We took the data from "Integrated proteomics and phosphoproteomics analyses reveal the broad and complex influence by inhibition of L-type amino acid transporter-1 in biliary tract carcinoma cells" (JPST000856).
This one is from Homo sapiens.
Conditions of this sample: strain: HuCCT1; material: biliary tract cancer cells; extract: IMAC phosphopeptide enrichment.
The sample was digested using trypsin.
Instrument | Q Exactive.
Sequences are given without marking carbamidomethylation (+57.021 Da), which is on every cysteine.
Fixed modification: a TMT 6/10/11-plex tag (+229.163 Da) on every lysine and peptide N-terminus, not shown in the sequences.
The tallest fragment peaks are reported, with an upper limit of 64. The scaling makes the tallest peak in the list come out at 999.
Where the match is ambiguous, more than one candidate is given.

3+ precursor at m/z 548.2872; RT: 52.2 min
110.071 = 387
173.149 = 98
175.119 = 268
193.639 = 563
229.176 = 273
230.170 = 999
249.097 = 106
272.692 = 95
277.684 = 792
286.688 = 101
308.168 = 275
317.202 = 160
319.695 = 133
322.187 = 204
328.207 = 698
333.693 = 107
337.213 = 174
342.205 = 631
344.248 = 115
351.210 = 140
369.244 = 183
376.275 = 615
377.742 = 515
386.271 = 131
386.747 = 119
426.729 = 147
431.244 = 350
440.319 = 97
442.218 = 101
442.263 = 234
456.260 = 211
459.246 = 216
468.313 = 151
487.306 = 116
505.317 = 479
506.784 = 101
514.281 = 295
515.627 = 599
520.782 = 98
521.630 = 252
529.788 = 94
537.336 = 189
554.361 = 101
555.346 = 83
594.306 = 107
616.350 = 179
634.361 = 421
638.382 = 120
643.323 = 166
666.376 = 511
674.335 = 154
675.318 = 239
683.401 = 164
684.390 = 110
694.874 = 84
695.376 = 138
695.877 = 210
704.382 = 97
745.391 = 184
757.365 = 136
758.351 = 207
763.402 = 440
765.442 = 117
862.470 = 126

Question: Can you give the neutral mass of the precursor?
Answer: 1641.840 Da, which is the difference m/z − 1.00728 multiplied by 3.

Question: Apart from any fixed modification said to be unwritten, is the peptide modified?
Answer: Yes, it has phosphorylation on S3.

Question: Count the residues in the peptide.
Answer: It contains 9 residues.

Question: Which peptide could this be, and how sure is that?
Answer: RVS(+79.97)EVEEEK
How sure: 99%

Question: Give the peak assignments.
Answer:
193.64,b1(2+)
230.17,whole tag
277.68,b3-H3PO4(2+)
342.21,b4-H3PO4(2+)
376.28,y1
386.27,b1
456.26,b6-H3PO4(2+)
468.31,b2-NH3
487.31,y2-H2O
505.32,y2
515.63,precursor-H3PO4(3+)
520.78,b7-H3PO4(2+)
554.36,b3-H3PO4
616.35,y3-H2O
634.36,y3
683.40,b4-H3PO4
745.39,y4-H2O
763.40,y4
862.47,y5